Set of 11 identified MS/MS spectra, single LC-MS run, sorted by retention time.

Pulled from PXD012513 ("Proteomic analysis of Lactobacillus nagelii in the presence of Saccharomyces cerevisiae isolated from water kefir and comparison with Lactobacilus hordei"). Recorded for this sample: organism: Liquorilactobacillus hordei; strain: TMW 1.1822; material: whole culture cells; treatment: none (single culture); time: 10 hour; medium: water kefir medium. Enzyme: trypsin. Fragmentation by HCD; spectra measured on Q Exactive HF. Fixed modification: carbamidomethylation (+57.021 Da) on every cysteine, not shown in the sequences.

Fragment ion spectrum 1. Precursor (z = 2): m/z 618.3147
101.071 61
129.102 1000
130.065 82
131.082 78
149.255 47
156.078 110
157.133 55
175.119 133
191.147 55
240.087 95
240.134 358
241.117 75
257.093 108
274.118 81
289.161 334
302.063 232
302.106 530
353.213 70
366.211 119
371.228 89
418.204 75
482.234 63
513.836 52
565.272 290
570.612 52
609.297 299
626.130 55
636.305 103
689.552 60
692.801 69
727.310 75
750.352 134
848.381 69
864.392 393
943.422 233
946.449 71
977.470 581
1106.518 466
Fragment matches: y1 (175.12), y2 (289.16), y3 (418.20), y4 (565.27), y5 (636.31), y6 (750.35), y7 (864.39), y8 (977.47), y9 (1106.52), b3 (371.23), b8 (946.45), b2-H2O (240.13), b2-NH3 (241.12), b3-H2O (353.21), parent-NH3++ (609.30)
Peptide matches:
#1 KELNNAFENR as its M+1 isotope: 0.99
Bond coverage: 9 of 9 | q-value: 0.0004 | Stretches of unproven order: none

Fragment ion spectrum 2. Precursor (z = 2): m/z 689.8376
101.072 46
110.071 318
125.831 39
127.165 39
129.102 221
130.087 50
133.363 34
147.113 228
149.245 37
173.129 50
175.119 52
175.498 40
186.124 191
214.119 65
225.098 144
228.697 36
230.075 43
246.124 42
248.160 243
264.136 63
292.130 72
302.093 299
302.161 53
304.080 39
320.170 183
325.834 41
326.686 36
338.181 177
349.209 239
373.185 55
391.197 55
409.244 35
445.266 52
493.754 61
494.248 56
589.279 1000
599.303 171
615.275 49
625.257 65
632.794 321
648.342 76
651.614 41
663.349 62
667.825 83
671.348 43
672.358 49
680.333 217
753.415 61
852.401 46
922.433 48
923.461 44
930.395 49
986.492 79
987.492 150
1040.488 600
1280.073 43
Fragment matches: y1 (147.11), y2 (248.16), y3 (349.21), y7 (753.42), y10 (1040.49), y11++ (589.28), y12++ (632.79), b3 (338.18), b6 (625.26), b9 (930.40), y1-H2O (129.10), y1-NH3 (130.09), b3-H2O (320.17), a2 (173.13), parent-H2O++ (680.33), SH internal (225.10), Imm-H (110.07)
Peptide matches:
#1 ISHGDDFASVTTK as its M+1 isotope: 0.99
Bond coverage: 8 of 12 | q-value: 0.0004 | Stretches of unproven order: G4-D6, F7-S9

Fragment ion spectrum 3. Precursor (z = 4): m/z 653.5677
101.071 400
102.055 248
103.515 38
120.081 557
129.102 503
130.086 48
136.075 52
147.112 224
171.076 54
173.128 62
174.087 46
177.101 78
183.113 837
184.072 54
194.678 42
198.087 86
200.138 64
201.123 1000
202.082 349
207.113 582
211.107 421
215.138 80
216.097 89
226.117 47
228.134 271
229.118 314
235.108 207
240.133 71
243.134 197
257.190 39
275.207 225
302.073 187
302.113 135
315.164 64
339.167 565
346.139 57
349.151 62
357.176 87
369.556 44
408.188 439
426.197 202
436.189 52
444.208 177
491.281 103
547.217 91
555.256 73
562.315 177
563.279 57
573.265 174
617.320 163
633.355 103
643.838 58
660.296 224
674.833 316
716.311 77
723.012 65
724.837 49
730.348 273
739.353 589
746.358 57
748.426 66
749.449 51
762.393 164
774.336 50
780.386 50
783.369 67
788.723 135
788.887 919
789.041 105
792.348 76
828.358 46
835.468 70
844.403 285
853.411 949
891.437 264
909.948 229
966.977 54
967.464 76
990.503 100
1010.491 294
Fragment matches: y1 (147.11), y2 (275.21), y4 (491.28), y5 (562.32), y6 (633.36), y7 (762.39), y8 (891.44), y9 (990.50), y11++ (617.32), y12++ (674.83), y13++ (739.35), y14++ (788.89), y15++ (853.41), y16++ (909.95), y17++ (966.98), y18++ (1010.49), y19+++ (723.01), b2 (229.12), b3 (357.18), b4 (444.21), b7 (792.35), y1-H2O (129.10), y1-NH3 (130.09), y13-H2O++ (730.35), y15-H2O++ (844.40), b2-H2O (211.11), b3-H2O (339.17), b4-H2O (426.20), b5-H2O (573.27), b6-H2O (660.30), b7-H2O (774.34), a1 (102.06), a2 (201.12), SN-CO internal (174.09), SN-H2O internal (184.07), QS-H2O internal (198.09), VQ-CO internal (200.14), SN internal (202.08), SF-CO internal (207.11), IE-CO internal (215.14), QS internal (216.10), VQ internal (228.13), SF internal (235.11), IE internal (243.13), VQS internal (315.16), FSN internal (349.15), Imm-Q (101.07), Imm-F (120.08)
Peptide matches:
#1 EVQSFSNIEVEDDKVEEAASEKK as its M+1 isotope: 0.99
Bond coverage: 19 of 22 | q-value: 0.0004 | Stretches of unproven order: E1-V2, D13-K14, S20-E21

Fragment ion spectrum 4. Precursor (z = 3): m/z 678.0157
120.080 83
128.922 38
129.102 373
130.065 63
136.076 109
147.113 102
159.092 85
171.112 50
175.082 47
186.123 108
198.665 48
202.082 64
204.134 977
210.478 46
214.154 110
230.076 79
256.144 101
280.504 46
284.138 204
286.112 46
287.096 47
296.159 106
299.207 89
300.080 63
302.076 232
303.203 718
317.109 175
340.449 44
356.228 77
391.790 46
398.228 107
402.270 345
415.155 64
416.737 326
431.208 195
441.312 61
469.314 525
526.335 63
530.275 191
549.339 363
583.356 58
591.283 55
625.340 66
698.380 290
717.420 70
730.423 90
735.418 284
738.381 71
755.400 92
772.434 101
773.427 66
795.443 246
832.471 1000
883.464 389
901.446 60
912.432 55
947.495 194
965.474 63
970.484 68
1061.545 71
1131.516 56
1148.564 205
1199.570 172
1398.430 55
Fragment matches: y1 (147.11), y2 (204.13), y3 (303.20), y4 (402.27), y5 (549.34), y6 (735.42), y7 (832.47), y7++ (416.74), y8 (947.50), y9 (1061.55), y10 (1148.56), b2 (186.12), b3 (299.21), b4 (356.23), b5 (469.31), b6 (526.34), b7 (583.36), b8 (698.38), b9 (755.40), b10 (883.46), b11 (970.48), b13 (1199.57), y1-H2O (129.10), b9-NH3 (738.38), b13-H2O++ (591.28), GL internal (171.11), SN internal (202.08), ND internal (230.08), PW-CO internal (256.14), PW internal (284.14), GGDG internal (287.10), SND internal (317.11), PWF internal (431.21), PWFV internal (530.28), Imm-F (120.08), Imm-W (159.09)
Peptide matches:
#1 KGLGIGGDGQSNDPWFVVGK as its M+1 isotope: 0.99
Bond coverage: 18 of 19 | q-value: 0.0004 | Stretches of unproven order: K1-G2

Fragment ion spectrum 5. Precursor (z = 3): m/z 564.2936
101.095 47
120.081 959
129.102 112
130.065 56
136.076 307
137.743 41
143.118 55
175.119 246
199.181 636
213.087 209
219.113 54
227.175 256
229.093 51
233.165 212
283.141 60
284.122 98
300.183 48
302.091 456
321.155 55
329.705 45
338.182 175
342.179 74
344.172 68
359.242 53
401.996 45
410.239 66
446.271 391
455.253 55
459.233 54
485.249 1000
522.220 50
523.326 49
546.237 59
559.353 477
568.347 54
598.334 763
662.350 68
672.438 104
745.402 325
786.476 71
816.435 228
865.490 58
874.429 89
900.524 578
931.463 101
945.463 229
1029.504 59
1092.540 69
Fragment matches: y1 (175.12), y2 (338.18), y3 (485.25), y4 (598.33), y5 (745.40), y6 (816.44), y7 (931.46), b5 (662.35), b7 (874.43), b8 (945.46), b9 (1092.54), y2-NH3 (321.16), PD internal (213.09), AF internal (219.11), PDA internal (284.12), Imm-F (120.08), Imm-Y (136.08)
Peptide matches:
#1 IKEQYPDAFLFYR as its M+1 isotope: 0.99
Bond coverage: 8 of 12 | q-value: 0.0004 | Stretches of unproven order: I1-Y5

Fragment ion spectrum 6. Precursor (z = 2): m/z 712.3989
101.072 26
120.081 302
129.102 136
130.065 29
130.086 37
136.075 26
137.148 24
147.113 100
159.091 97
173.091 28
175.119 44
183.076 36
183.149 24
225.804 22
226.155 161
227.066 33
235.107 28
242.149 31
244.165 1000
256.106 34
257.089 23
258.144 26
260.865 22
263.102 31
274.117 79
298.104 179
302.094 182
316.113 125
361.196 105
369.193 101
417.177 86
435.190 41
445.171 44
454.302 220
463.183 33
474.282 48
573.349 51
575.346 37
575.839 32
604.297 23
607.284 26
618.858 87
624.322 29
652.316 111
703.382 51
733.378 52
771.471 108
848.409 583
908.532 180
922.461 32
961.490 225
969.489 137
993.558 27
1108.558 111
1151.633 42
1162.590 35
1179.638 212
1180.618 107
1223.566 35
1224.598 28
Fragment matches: y1 (147.11), y2 (244.17), y4 (454.30), y7 (771.47), y8 (908.53), y10++ (575.35), y11++ (618.86), b2 (274.12), b5 (652.32), b8 (969.49), b10 (1179.64), y1-H2O (129.10), y1-NH3 (130.09), y2-H2O (226.16), b2-H2O (256.11), b3-H2O (369.19), b10-NH3 (1162.59), a5 (624.32), a10 (1151.63), parent-NH3++ (703.38), LQ internal (242.15), Imm-Q (101.07), Imm-F (120.08), Imm-W (159.09)
Peptide matches:
#1 WSLQHGFLPLPK as its M+1 isotope: 0.99
Bond coverage: 7 of 11 | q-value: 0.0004 | Stretches of unproven order: L3-Q4, G6-L8, P9-L10

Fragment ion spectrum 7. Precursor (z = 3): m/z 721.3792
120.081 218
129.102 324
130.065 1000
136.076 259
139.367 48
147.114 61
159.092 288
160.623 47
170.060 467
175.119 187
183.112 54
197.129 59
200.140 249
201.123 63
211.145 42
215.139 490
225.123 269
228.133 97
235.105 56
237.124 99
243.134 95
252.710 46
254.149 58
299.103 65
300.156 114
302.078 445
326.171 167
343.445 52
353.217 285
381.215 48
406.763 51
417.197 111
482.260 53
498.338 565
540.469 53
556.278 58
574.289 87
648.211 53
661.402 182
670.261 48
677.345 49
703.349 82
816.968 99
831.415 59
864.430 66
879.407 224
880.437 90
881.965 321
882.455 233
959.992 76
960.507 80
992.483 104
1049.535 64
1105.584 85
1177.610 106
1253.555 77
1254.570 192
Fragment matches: y1 (147.11), y6 (677.35), y8 (879.41), y9 (992.48), y10 (1105.58), y16++ (881.97), y18++ (959.99), b2 (243.13), b3 (300.16), y1-H2O (129.10), y2-H2O (200.14), y2-NH3 (201.12), b2-H2O (225.12), b4-H2O (381.22), b5-H2O (482.26), a2 (215.14), TSLD internal (417.20)
Peptide matches:
#1 ELGVTSLDIQLLSDDTDKAK as its M+1 isotope: 0.90
Bond coverage: 8 of 19 | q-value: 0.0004 | Stretches of unproven order: E1-L2, T5-Q10, S13-D14, D15-A19

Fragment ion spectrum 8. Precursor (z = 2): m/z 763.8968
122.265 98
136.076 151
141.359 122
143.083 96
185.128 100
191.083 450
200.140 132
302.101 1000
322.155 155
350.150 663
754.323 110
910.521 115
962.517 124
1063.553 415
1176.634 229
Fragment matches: y8 (962.52), y9 (1063.55), y10 (1176.63), b2 (350.15), a2 (322.16), Imm-Y (136.08)
Peptide matches:
#1 YWLTFNEINAVR as its M+1 isotope: 0.90
Bond coverage: 3 of 11 | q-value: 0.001 | Stretches of unproven order: Y1-W2, F5-R12

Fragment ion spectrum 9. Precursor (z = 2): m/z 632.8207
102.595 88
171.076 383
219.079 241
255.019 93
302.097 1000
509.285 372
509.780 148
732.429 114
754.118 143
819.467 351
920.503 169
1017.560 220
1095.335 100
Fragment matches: y6 (732.43), y7 (819.47), y8 (920.50), y9 (1017.56), y9++ (509.29), a2 (219.08)
Peptide matches:
#1 DMPTSVIEMLK as its M+1 isotope: 0.90
Bond coverage: 4 of 10 | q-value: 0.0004 | Stretches of unproven order: D1-M2, V6-K11

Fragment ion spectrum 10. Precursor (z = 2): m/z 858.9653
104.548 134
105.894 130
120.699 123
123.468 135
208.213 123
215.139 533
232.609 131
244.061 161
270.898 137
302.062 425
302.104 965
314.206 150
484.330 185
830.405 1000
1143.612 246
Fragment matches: y7 (830.41), y10 (1143.61), b2 (215.14), b3 (314.21)
Peptide matches:
#1 TLVVCSLLPMNIAER as its M+1 isotope: 0.85
#2 none of these: 0.15
Bond coverage: 4 of 14 | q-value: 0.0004 | Stretches of unproven order: T1-L2, V4-C5, S6-L8, P9-R15

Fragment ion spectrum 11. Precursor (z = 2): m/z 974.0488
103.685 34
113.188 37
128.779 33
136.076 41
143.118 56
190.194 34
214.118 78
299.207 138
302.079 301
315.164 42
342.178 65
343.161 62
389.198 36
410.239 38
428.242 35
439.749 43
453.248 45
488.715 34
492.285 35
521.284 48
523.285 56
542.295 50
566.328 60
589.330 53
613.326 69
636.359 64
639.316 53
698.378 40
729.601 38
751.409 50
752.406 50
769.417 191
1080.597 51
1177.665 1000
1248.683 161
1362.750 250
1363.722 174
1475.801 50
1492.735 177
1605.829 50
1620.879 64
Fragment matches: y4 (523.29), y5 (636.36), y9 (1080.60), y10 (1177.67), y10++ (589.33), y11 (1248.68), y12 (1362.75), y13 (1475.80), b3 (214.12), b8 (698.38), b9 (769.42), b6-H2O (453.25), b7-H2O (566.33), b9-H2O (751.41), b9-NH3 (752.41), SLN internal (315.16), PPSFI internal (542.30), Imm-Y (136.08)
Peptide matches:
#1 GVGIGSLNAPPSFILNYVK as its M+1 isotope: 0.90
Bond coverage: 8 of 18 | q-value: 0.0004 | Stretches of unproven order: G1-G3, I4-S6, P11-I14, N16-K19